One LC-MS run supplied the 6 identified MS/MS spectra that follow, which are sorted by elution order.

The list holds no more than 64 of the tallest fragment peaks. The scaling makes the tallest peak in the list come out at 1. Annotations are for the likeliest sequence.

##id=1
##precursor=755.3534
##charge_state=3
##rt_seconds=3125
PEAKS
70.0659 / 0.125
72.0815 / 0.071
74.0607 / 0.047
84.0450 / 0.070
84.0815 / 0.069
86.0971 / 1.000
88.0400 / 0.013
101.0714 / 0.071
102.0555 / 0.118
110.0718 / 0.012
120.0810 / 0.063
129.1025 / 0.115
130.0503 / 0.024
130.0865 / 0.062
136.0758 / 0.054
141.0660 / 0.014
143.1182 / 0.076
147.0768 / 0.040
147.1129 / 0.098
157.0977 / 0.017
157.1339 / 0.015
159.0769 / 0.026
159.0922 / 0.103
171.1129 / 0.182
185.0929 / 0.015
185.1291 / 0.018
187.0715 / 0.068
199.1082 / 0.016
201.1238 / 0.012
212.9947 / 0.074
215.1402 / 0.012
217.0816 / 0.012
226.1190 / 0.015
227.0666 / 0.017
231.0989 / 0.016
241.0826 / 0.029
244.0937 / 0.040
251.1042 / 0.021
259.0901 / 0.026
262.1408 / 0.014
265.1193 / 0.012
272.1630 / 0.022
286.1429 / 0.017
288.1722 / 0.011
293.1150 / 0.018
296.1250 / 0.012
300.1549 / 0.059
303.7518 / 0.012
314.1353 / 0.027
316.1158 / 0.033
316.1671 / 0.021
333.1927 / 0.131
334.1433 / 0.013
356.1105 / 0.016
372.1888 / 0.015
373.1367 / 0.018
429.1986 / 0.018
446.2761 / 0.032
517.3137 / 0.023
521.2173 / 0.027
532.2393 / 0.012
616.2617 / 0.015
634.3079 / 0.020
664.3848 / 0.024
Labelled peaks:
* 147.1129 = y(1) +K
* 74.0607 = y(1)²⁺
* 333.1927 = y(2) +W
* 446.2761 = y(3) +L
* 517.3137 = y(4) +A
* 664.3848 = y(5) +F
* 171.1129 = b(2) +LG
* 300.1549 = b(3) +E
* 429.1986 = b(4) +E
* 129.1025 = y(1)-H2O
* 130.0865 = y(1)-NH3
* 316.1671 = y(2)-NH3
* 143.1182 = a(2)
* 272.1630 = a(3)
* 157.1339 = int AL-CO
* 159.0769 = int GE-CO
* 185.1291 = int AL
* 187.0715 = int GE
* 199.1082 = int PT
* 217.0816 = int TD
* 231.0989 = int EE-CO
* 241.0826 = int EE-H2O
* 244.0937 = int DQ
* 259.0901 = int EE
* 296.1250 = int DPT-H2O
* 314.1353 = int DPT
* 316.1158 = int GEE
* 372.1888 = int DKQ
* 373.1367 = int EDQ
* 532.2393 = int PTDFA
* 70.0659 = imm(P)
* 84.0450 = imm(E-H2O)
* 84.0815 = imm(K-NH3)
* 86.0971 = imm(L/I)
* 88.0400 = imm(D)
* 101.0714 = imm(Q)
* 102.0555 = imm(E)
* 120.0810 = imm(F)
* 159.0922 = imm(W)
Peptide: LGEEDQEDKQDPTDFALWK - probable
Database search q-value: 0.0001
Taxon: Fructobacillus tropaeoli

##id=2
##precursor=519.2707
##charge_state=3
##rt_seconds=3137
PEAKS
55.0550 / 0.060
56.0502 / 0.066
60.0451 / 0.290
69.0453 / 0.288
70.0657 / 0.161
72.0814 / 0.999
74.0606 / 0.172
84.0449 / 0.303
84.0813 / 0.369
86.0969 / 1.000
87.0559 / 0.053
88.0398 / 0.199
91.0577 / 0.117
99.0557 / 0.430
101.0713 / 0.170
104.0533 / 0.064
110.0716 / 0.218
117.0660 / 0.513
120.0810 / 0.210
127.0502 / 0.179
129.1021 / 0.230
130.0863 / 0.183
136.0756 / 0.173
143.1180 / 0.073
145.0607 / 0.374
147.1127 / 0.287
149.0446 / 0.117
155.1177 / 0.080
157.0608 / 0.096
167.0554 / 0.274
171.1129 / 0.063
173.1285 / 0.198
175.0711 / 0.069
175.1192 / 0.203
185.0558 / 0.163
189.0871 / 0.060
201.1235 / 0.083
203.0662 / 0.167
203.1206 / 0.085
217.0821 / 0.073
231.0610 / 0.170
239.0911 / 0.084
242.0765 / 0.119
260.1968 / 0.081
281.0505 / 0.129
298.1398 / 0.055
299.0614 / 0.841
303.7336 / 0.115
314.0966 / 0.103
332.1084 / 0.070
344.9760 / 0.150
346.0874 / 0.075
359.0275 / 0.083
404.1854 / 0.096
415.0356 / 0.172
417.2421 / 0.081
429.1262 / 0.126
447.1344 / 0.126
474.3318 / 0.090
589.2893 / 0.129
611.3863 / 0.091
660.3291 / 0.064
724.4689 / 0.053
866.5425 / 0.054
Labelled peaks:
* 147.1127 = y(1) +K
* 74.0606 = y(1)²⁺
* 260.1968 = y(2) +L
* 474.3318 = y(4) +TL
* 611.3863 = y(5) +H
* 724.4689 = y(6) +L
* 866.5425 = y(8) +AA
* 145.0607 = b(2) +GS
* 129.1021 = y(1)-H2O
* 130.0863 = y(1)-NH3
* 127.0502 = b(2)-H2O
* 242.0765 = b(3)-H2O
* 117.0660 = a(2)
* 314.0966 = int DDT-H2O
* 332.1084 = int DDT
* 346.0874 = int DDD
* 447.1344 = int DDDT
* 60.0451 = imm(S)
* 72.0814 = imm(V)
* 84.0813 = imm(K-NH3)
* 86.0969 = imm(L/I)
* 88.0398 = imm(D)
* 110.0716 = imm(H)
Peptide: GSDDDTVAALHTLLK - secure
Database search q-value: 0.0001

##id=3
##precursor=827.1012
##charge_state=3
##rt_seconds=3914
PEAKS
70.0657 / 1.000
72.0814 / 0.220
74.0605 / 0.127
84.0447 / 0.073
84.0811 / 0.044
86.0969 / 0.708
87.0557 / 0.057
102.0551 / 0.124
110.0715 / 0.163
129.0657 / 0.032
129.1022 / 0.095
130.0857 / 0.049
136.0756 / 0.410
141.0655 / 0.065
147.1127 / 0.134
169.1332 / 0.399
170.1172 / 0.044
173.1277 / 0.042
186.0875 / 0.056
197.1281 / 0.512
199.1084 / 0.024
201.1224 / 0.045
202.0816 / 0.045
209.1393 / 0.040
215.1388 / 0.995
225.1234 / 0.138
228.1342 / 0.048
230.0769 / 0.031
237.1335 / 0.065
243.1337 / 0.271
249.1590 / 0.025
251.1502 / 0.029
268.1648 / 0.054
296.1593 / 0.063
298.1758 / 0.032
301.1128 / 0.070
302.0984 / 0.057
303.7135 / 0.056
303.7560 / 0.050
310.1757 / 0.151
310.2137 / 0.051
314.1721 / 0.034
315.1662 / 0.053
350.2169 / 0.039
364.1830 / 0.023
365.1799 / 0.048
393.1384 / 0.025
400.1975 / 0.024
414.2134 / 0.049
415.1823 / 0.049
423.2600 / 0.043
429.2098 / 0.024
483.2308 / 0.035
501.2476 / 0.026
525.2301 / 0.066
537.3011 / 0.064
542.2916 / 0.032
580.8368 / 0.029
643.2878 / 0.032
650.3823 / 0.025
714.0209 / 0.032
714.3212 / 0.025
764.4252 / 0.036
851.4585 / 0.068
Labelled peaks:
* 147.1127 = y(1) +K
* 74.0605 = y(1)²⁺
* 310.1757 = y(2) +Y
* 423.2600 = y(3) +L
* 537.3011 = y(4) +N
* 650.3823 = y(5) +L
* 764.4252 = y(6) +N
* 851.4585 = y(7) +S
* 580.8368 = y(10)²⁺ +PVL
* 243.1337 = b(2) +EL
* 314.1721 = b(3) +A
* 129.1022 = y(1)-H2O
* 130.0857 = y(1)-NH3
* 225.1234 = b(2)-H2O
* 296.1593 = b(3)-H2O
* 525.2301 = b(5)-H2O
* 102.0551 = a(1)
* 215.1388 = a(2)
* 169.1332 = int PV-CO
* 173.1277 = int LS-CO
* 186.0875 = int AN
* 197.1281 = int PV
* 199.1084 = int TP
* 201.1224 = int LS
* 202.0816 = int SN
* 209.1393 = int HV-CO
* 228.1342 = int NL
* 230.0769 = int ND
* 237.1335 = int HV
* 251.1502 = int LH
* 298.1758 = int TPV
* 301.1128 = int AND
* 310.2137 = int PVL
* 315.1662 = int LSN
* 350.2169 = int LHV
* 393.1384 = int NDY
* 400.1975 = int HVY
* 414.2134 = int YLH
* 429.2098 = int SNLN
* 501.2476 = int HVYT
* 70.0657 = imm(P)
* 72.0814 = imm(V)
* 84.0447 = imm(E-H2O)
* 84.0811 = imm(K-NH3)
* 86.0969 = imm(L/I)
* 87.0557 = imm(N)
* 110.0715 = imm(H)
* 136.0756 = imm(Y)
Peptide: ELANDYLHVYTPVLSNLNLYK - secure
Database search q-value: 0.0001
Taxon: Fructobacillus tropaeoli

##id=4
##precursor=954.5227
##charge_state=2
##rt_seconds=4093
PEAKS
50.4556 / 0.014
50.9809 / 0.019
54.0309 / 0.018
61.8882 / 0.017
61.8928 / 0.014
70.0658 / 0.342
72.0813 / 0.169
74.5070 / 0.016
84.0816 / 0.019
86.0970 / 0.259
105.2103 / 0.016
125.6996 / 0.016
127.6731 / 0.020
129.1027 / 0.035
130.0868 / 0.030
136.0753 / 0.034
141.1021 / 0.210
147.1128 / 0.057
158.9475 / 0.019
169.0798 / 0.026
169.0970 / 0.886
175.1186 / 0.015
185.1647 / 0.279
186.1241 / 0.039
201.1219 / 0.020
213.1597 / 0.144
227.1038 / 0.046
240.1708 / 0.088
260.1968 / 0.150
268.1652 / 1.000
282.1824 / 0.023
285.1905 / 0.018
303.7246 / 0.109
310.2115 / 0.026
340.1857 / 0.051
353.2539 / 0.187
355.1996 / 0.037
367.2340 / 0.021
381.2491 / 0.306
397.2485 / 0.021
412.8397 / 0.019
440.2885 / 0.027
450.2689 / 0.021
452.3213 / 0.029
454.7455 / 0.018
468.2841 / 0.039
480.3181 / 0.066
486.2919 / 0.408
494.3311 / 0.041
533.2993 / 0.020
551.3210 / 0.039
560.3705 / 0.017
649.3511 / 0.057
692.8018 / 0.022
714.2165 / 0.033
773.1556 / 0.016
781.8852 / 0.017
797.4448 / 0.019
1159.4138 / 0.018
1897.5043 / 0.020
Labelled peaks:
* 147.1128 = y(1) +K
* 260.1968 = y(2) +L
* 486.2919 = y(4) +PE
* 649.3511 = y(5) +Y
* 213.1597 = b(2) +LV
* 310.2115 = b(3) +P
* 381.2491 = b(4) +A
* 480.3181 = b(5) +V
* 129.1027 = y(1)-H2O
* 130.0868 = y(1)-NH3
* 468.2841 = y(4)-H2O
* 185.1647 = a(2)
* 353.2539 = a(4)
* 452.3213 = a(5)
* 141.1021 = int PA-CO
* 169.0970 = int PA
* 201.1219 = int IS
* 227.1038 = int PE
* 268.1652 = int VPA
* 340.1857 = int PEL
* 367.2340 = int VPAV
* 70.0658 = imm(P)
* 72.0813 = imm(V)
* 84.0816 = imm(K-NH3)
* 86.0970 = imm(L/I)
* 136.0753 = imm(Y)
Peptide: LVPAVISTLDSYYPELK - secure
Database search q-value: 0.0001
Taxon: Fructobacillus tropaeoli

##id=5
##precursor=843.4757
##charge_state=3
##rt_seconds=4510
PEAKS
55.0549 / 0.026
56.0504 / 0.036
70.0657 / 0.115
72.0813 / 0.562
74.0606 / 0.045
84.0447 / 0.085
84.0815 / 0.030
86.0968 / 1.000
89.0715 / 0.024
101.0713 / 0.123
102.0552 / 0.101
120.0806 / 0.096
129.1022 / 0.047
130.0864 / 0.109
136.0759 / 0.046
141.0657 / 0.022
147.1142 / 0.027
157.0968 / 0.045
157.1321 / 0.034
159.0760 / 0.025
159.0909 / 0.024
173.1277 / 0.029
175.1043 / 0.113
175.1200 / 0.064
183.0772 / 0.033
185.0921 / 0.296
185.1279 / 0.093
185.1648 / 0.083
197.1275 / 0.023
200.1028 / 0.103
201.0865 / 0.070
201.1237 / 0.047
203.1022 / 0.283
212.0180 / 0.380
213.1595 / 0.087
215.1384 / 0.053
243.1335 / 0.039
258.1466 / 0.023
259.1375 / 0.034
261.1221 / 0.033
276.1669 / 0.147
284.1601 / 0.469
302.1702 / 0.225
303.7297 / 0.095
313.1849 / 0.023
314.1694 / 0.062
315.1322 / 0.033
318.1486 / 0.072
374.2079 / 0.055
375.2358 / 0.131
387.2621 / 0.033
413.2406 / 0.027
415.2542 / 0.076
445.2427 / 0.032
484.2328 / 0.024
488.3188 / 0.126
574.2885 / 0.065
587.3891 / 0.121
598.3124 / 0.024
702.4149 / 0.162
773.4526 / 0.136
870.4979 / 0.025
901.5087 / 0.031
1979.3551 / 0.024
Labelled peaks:
* 175.1200 = y(1) +R
* 276.1669 = y(2) +T
* 375.2358 = y(3) +V
* 488.3188 = y(4) +L
* 587.3891 = y(5) +V
* 702.4149 = y(6) +D
* 773.4526 = y(7) +A
* 901.5087 = y(8) +Q
* 203.1022 = b(2) +TT
* 302.1702 = b(3) +V
* 415.2542 = b(4) +I
* 870.4979 = b(8)
* 259.1375 = y(2)-NH3
* 185.0921 = b(2)-H2O
* 284.1601 = b(3)-H2O
* 74.0606 = a(1)
* 175.1043 = a(2)
* 387.2621 = a(4)
* 157.1321 = int LA-CO
* 173.1277 = int TV-CO
* 183.0772 = int EA-H2O
* 185.1279 = int LA
* 185.1648 = int VI-CO
* 200.1028 = int AQ
* 201.0865 = int EA
* 201.1237 = int TV
* 213.1595 = int VI
* 215.1384 = int IE-CO
* 243.1335 = int IE
* 261.1221 = int PY
* 313.1849 = int LAQ
* 314.1694 = int IEA
* 315.1322 = int QAD
* 374.2079 = int PYL
* 413.2406 = int VIEA
* 445.2427 = int PYLA
* 574.2885 = int PYLAE
* 70.0657 = imm(P)
* 72.0813 = imm(V)
* 84.0447 = imm(E-H2O)
* 86.0968 = imm(L/I)
* 101.0713 = imm(Q)
* 102.0552 = imm(E)
* 136.0759 = imm(Y)
Peptide: TTVIEAVRPYLAELAQADVLVTR - secure
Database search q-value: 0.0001
Taxon: Fructobacillus tropaeoli

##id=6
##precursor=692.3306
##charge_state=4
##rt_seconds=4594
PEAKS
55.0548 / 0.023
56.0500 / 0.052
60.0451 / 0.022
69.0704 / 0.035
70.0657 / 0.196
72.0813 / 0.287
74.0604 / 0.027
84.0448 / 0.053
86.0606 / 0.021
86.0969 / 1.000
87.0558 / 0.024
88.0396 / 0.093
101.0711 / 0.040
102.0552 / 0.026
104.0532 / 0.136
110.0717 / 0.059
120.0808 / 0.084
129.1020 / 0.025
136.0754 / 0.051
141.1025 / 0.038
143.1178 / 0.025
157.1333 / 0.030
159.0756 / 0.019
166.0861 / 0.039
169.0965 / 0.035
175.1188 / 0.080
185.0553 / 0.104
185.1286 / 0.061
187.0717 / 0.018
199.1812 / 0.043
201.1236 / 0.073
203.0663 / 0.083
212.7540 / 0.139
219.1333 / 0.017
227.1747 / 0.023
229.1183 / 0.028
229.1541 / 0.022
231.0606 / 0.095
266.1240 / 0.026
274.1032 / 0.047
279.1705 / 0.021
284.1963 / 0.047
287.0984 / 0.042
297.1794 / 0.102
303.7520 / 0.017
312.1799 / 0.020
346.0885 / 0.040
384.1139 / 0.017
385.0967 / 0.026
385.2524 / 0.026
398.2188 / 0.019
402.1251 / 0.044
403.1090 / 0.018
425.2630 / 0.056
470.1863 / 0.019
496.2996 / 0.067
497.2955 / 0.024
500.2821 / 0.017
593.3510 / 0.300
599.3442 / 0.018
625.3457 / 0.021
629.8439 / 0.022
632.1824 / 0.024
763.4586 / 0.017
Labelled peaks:
* 175.1188 = y(1) +R
* 312.1799 = y(2) +H
* 425.2630 = y(3) +L
* 496.2996 = y(4) +A
* 593.3510 = y(5) +P
* 297.1794 = y(5)²⁺
* 763.4586 = y(7) +GI
* 497.2955 = y(9)²⁺ +VM
* 629.8439 = y(11)²⁺ +HQ
* 231.0606 = b(2) +DD
* 346.0885 = b(3) +D
* 403.1090 = b(4) +G
* 632.1824 = b(6) +ND
* 385.0967 = b(4)-H2O
* 88.0396 = a(1)
* 203.0663 = a(2)
* 141.1025 = int PA-CO
* 157.1333 = int AL-CO
* 159.0756 = int DA-CO
* 169.0965 = int PA
* 185.1286 = int AL
* 187.0717 = int DA
* 201.1236 = int IS
* 229.1183 = int DI
* 266.1240 = int HQ
* 274.1032 = int SDA
* 287.0984 = int DGN
* 398.2188 = int FIH
* 402.1251 = int DDGN
* 60.0451 = imm(S)
* 70.0657 = imm(P)
* 72.0813 = imm(V)
* 84.0448 = imm(Q-NH3)
* 86.0969 = imm(L/I)
* 87.0558 = imm(N)
* 101.0711 = imm(Q)
* 104.0532 = imm(M)
* 110.0717 = imm(H)
* 120.0808 = imm(F)
Peptide: DDDGNDISDAMVFIHQVMGIPALHR - secure
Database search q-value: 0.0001
Taxon: Fructobacillus tropaeoli

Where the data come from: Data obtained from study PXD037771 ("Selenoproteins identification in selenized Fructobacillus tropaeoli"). The sample was prepared from Fructobacillus tropaeoli. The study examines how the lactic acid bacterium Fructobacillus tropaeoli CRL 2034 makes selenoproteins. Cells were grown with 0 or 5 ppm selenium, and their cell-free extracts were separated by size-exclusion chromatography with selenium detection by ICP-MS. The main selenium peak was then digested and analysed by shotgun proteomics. The sample: strain: CRL 2034; material: cell-free extract; medium: MRSf; time: 24 h growth; extract: size-exclusion chromatography selenium peak fraction, trypsin digest. Protease: trypsin. Mass spectrometer Q Exactive HF, fragmentation HCD.